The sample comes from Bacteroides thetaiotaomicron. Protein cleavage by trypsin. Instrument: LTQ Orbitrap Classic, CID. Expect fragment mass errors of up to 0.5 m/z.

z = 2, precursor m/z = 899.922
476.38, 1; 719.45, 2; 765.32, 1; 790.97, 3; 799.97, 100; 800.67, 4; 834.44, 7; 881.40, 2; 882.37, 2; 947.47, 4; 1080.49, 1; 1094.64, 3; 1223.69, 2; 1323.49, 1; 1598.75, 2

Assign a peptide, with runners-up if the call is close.
SIPYDEFIDNESLEK
Assignment confidence: very strong

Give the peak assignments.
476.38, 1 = y4+; 719.45, 2 = y6+; 765.32, 1 = ?; 790.97, 3 = y13-H2O++; 799.97, 100 = y13++; 800.67, 4 = ?; 834.44, 7 = ?; 881.40, 2 = ?; 882.37, 2 = ?; 947.47, 4 = ?; 1080.49, 1 = b9+; 1094.64, 3 = y9+; 1223.69, 2 = ?; 1323.49, 1 = ?; 1598.75, 2 = y13+

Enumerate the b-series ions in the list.
b9.

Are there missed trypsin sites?
Zero missed sites.